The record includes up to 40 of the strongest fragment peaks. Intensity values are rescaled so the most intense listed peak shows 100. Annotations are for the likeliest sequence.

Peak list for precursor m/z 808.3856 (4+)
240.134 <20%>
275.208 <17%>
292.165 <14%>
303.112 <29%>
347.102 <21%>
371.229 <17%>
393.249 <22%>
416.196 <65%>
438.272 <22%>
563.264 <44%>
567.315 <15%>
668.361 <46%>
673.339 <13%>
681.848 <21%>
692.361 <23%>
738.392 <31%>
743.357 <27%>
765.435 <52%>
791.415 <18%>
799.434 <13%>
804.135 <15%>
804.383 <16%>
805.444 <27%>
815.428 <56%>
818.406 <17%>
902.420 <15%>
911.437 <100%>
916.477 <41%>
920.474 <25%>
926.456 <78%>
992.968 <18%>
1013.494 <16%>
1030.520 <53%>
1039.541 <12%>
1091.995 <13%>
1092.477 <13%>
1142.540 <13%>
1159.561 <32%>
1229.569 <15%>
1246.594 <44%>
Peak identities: y2 (275.208), y3 (438.272), y4 (567.315), y5 (668.361), y6 (815.428), y7 (916.477), y8 (1030.520), y9 (1159.561), y10 (1246.594), b3 (371.229), b6 (692.361), b7 (805.444), b8 (920.474), b12^2 (681.848), b13^2 (738.392), b14^2 (818.406), b16^2 (911.437), b17^2 (992.968), y8-NH3 (1013.494), y9-NH3 (1142.540), y10-NH3 (1229.569), b2-H2O (240.134), b12-NH3^2 (673.339), prec-NH3^4 (804.135), internal YK (292.165), internal C(cam)AD (347.102), prec-NH3^4 M+1 (804.383)
Shortlist:
#1 KELSSFIDKGQELC(cam)ADYSENTFTEYKK, 99%
Modified residues: carbamidomethylation on C14; Chemical formula: C142H216N34O50S; Matched intensity: 65%; Protein: Vitamin D-binding protein (GC, P02774); Residues whose order the peaks leave open: K1-L3, S4-F6, K9-E12, A15-D16

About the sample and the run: Organism: Homo sapiens. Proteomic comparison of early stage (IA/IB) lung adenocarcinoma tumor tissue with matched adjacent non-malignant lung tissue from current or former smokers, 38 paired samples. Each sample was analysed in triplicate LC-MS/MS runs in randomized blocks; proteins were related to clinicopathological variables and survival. Conditions of this sample: material: lung tissue; clinical group: lung adenocarcinoma tumor; method: nanoLC-MS/MS, Q Exactive Plus, data-dependent, label-free. enzyme=trypsin. Tandem mass spectra were obtained by HCD.